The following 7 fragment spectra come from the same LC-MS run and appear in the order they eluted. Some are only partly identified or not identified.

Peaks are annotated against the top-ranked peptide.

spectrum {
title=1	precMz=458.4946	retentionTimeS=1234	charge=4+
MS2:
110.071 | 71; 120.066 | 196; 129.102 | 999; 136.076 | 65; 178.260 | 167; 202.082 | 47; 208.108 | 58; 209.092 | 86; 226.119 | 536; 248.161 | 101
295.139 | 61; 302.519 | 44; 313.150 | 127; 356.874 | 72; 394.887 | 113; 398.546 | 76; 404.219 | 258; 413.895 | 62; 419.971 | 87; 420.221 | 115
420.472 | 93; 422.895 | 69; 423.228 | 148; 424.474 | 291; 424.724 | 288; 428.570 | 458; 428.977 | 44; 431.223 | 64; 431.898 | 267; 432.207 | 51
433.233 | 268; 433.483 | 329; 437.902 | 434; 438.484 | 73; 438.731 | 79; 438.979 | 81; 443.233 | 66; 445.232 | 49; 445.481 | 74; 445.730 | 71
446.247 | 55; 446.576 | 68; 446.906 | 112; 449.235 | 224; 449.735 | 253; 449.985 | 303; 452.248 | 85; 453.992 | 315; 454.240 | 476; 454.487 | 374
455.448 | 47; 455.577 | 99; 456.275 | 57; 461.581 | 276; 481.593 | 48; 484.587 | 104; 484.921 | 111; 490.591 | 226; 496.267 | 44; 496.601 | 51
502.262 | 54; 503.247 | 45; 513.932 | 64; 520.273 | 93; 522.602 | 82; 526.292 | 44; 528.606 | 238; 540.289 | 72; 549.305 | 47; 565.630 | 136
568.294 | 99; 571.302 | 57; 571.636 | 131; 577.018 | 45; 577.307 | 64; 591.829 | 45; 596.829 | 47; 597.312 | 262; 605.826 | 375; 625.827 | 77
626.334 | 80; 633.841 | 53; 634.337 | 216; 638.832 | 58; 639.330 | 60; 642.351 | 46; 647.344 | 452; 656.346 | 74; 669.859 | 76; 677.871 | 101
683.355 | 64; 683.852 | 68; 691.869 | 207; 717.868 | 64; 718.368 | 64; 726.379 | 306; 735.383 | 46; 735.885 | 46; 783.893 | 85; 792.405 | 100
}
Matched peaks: y1 +T (120.066); y2 +K (248.161); y4 +SN (449.235); y5 +A (520.273); y14^3+ (577.307); y14^4+ (433.233); b9^2+ (605.826); b9^3+ (404.219); b10^2+ +T (656.346); b10^3+ (437.902); b11^2+ +A (691.869); b11^3+ (461.581); b12^2+ +S (735.383); b12^3+ (490.591); b13^2+ +N (792.405); b13^3+ (528.606); b14^3+ +K (571.302); y4-H2O (431.223); y4-NH3 (432.207); y5-H2O (502.262); y5-NH3 (503.247); b8-NH3^2+ (540.289); b9-NH3^2+ (597.312); b10-H2O^2+ (647.344); b11-NH3^2+ (683.355); b12-H2O^2+ (726.379); b13-NH3^2+ (783.893); precursor-H2O^4+ (453.992); precursor-NH3^4+ (454.240); imm(Y) (136.076); y14^4+ iso1 (433.483); precursor-NH3^4+ iso1 (454.487); b11-NH3^2+ iso1 (683.852); b12^2+ iso1 (735.885)
Candidate sequences:
1. TYRRRLSYNTASNKT (high, 90%)
Modifications: none
Theoretical neutral mass: 1829.9496 Da
Intensity explained: 44%
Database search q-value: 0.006

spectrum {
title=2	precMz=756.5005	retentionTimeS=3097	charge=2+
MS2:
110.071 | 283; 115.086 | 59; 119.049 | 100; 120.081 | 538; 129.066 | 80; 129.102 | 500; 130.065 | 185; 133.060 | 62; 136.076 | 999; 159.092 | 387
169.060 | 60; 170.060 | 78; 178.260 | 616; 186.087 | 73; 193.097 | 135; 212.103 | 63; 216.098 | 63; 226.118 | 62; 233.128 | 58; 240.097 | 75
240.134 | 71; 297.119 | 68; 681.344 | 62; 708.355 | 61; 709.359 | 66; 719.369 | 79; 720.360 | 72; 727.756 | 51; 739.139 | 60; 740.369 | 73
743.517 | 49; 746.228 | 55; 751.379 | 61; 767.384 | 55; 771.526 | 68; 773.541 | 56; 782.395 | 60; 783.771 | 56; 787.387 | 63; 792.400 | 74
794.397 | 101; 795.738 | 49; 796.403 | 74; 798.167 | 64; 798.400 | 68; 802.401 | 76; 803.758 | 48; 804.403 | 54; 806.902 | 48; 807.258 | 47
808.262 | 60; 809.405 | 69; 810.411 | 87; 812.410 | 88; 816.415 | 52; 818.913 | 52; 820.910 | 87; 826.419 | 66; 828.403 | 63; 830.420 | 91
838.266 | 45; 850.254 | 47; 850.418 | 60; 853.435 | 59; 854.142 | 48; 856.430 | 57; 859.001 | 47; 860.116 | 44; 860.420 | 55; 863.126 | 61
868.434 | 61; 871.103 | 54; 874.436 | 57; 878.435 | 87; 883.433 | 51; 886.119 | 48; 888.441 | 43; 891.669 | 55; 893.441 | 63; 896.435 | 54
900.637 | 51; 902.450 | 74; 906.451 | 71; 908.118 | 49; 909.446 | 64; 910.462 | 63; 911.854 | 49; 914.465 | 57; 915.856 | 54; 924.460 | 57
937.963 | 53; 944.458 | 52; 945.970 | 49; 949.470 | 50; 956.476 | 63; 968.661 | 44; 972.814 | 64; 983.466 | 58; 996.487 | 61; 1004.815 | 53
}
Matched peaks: -
Candidate sequences: not identified

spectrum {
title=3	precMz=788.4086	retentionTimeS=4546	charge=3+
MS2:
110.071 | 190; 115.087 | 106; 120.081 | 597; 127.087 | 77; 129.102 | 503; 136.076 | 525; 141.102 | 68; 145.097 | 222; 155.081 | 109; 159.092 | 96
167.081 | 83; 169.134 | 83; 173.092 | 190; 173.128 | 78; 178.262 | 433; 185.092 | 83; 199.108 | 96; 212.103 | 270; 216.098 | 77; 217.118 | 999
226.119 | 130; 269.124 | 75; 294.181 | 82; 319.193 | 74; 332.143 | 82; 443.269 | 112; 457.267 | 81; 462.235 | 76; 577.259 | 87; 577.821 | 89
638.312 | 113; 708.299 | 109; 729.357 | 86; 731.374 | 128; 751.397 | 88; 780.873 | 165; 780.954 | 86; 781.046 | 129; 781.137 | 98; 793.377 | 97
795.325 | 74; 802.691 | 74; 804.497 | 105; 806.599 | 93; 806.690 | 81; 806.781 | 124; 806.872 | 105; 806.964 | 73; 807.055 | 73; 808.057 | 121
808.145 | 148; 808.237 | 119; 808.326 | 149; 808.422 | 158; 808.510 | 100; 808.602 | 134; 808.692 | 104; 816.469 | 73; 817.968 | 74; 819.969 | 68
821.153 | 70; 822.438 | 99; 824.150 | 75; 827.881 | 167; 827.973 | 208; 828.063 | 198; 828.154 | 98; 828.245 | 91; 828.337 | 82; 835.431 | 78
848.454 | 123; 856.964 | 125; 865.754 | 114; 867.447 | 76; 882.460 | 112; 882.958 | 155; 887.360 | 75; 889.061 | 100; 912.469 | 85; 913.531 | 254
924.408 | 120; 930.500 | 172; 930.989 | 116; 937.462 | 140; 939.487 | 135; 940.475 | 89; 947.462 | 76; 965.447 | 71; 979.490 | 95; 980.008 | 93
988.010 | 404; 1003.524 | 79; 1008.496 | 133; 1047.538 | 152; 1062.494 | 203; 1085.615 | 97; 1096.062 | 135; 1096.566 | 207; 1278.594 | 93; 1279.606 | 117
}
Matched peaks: y2 +PT (217.118); y3 +D (332.143); y7 (793.377); y8 +M (924.408); y12 (1278.594); y16^2+ (912.469); y19^2+ +NGV (1047.538); y20^2+ +P (1096.062); b2 +AT (173.092); b10 (1085.615); y2-H2O (199.108); b2-H2O (155.081); a2 (145.097); PNG internal (269.124); DKAF internal (462.235); imm(F) (120.081); imm(Y) (136.076); y20^2+ iso1 (1096.566); y12 iso1 (1279.606)
Candidate sequences:
1. ATPNGVLRIYPGSLMDKAFDPT (high, 90%)
Modifications: none
Theoretical neutral mass: 2362.1991 Da
Intensity explained: 29%
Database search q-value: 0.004

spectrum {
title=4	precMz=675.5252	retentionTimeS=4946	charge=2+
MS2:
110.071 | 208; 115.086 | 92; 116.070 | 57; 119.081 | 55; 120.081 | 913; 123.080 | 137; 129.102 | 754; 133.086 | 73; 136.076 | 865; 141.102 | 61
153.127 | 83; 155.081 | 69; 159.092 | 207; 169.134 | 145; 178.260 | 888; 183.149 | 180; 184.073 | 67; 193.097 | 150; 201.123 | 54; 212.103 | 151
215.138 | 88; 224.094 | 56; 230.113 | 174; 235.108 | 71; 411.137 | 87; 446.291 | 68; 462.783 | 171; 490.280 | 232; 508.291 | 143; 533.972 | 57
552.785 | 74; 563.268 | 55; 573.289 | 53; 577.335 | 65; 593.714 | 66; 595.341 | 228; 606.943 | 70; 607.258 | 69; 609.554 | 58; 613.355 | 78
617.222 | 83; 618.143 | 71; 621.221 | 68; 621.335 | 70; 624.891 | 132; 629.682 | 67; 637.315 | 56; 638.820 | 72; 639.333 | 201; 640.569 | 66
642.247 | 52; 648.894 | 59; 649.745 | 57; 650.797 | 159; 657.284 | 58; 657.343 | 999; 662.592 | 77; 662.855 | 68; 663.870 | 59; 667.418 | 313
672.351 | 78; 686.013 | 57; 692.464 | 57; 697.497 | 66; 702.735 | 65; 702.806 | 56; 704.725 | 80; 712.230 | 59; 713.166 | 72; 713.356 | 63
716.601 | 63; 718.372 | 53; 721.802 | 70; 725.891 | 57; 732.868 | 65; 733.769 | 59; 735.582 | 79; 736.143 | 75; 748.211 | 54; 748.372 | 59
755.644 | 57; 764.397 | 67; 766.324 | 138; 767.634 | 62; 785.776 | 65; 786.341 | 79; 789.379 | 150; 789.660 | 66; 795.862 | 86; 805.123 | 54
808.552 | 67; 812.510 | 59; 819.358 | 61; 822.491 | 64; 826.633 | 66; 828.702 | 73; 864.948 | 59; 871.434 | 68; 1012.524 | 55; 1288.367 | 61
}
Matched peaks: -
Candidate sequences: unidentified

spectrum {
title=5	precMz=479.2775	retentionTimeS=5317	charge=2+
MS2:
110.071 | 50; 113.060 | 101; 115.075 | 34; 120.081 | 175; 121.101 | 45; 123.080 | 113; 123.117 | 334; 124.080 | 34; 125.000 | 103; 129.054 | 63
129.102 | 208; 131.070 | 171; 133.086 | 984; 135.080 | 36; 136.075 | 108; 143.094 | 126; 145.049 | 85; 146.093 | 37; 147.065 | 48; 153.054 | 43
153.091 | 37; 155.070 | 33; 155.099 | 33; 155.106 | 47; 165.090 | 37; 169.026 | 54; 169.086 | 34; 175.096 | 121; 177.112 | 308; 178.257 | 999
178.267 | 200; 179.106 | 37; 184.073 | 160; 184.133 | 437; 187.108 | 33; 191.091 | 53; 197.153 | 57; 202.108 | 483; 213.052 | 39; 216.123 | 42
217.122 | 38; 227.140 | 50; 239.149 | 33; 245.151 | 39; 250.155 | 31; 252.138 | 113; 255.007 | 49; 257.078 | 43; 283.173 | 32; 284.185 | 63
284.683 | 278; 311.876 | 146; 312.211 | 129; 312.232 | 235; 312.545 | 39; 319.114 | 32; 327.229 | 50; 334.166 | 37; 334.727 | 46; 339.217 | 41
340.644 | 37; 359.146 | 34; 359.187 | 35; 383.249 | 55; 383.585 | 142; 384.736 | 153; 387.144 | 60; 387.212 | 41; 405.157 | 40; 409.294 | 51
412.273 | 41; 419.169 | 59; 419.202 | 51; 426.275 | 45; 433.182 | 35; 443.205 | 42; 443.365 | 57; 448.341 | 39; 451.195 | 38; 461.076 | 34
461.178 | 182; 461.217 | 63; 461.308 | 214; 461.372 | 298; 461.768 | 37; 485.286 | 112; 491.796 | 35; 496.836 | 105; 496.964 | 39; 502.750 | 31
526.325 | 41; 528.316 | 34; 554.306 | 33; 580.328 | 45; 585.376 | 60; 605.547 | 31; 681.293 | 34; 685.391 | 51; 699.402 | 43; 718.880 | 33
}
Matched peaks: -
Candidate sequences: unassigned

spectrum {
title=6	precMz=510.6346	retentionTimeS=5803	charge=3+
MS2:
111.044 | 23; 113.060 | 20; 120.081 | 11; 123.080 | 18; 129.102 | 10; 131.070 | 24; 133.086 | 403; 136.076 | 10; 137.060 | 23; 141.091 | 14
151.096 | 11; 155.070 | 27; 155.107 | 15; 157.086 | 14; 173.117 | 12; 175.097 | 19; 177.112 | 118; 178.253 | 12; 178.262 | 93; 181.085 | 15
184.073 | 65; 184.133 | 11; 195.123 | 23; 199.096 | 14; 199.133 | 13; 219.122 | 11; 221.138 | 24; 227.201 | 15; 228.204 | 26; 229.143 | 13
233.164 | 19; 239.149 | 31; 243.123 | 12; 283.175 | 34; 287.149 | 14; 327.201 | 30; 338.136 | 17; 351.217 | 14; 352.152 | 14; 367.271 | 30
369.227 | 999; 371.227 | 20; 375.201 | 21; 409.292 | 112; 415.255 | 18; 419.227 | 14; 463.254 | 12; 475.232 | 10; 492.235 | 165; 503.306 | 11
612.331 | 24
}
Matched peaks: -
Candidate sequences: no confident match

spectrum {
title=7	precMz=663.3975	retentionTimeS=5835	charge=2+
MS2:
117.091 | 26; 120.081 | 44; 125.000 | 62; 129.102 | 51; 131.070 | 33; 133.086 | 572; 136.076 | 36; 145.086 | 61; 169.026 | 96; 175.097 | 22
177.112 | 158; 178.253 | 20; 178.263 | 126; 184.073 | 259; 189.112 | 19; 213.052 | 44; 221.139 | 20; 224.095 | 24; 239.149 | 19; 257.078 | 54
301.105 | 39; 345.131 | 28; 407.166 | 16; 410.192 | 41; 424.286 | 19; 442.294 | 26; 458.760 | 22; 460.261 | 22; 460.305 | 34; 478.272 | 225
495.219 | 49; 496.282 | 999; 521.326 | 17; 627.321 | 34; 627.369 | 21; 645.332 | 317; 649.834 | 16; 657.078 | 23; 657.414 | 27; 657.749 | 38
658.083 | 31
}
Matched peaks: -
Candidate sequences: not identified

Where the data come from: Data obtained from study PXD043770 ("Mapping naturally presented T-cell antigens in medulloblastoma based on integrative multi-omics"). Sampled organism(s): Homo sapiens. Experimental condition: material: brain tumor tissue; clinical group: medulloblastoma; extract: HLA class II immunoprecipitation (Tü39 and L243). The spectra come from peptides that were not subjected to protease digestion. Instrument: Orbitrap Fusion Lumos (fragmentation by HCD).